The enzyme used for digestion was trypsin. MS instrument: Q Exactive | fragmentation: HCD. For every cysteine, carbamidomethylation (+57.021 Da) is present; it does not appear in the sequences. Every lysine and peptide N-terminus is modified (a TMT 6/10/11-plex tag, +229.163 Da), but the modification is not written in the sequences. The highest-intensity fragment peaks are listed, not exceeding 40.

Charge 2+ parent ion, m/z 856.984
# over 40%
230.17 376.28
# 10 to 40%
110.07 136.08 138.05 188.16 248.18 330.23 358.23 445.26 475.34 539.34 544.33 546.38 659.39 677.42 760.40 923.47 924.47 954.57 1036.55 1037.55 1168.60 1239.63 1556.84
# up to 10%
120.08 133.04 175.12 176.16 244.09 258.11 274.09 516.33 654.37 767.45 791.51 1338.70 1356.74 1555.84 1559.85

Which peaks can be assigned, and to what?
whole tag 230.17; y_1 376.28; b_5 760.40; b_1 358.23; b_2 445.26; y_2 475.34; y_3 546.38; imm Y 136.08; b_6+i 924.47; a_1 330.23; b_6 923.47; y_4 677.42; b_7 1036.55; b_3 544.33; a_3 516.33

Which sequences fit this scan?
QSVTDYLMAVK
ID confidence: 0.99
Competing matches: none

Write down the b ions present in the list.
b1, b2, b3, b5, b6 and b7.